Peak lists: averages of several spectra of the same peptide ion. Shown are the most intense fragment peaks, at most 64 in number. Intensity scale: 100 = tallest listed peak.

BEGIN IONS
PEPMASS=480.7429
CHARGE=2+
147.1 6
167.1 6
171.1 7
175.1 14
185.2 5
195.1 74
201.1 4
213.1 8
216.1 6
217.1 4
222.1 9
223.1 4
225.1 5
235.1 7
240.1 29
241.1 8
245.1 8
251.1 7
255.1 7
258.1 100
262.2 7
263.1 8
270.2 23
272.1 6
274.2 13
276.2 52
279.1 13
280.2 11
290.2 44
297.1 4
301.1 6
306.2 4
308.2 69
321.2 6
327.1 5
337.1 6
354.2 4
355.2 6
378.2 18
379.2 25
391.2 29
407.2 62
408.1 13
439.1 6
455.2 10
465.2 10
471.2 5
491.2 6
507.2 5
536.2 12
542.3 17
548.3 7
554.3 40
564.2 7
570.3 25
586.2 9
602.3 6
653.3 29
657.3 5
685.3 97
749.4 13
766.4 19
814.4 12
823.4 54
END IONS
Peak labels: 147.1 = y1, 276.2 = y2, 391.2 = y3, 554.3 = y4, 653.3 = y5, 327.1 = y5^2, 766.4 = y6, 823.4 = y7, 195.1 = b2, 308.2 = b3, 407.2 = b4, 570.3 = b5, 685.3 = b6, 814.4 = b7, 258.1 = y2-H2O, 536.2 = y4-H2O, 749.4 = y6-NH3, 290.2 = b3-H2O, 167.1 = a2, 379.2 = a4, 542.3 = a5, 657.3 = a6, 408.1 = b4 isotope
Shortlist:
1. HGIVYDEK - 99%
Chemical formula: C43H65N11O14 | Matched intensity: 70% | Order taken from the database: none

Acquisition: The sample was sourced from Rattus norvegicus. The method of fragmentation was CID. Fragment m/z values are accurate only to about 0.5.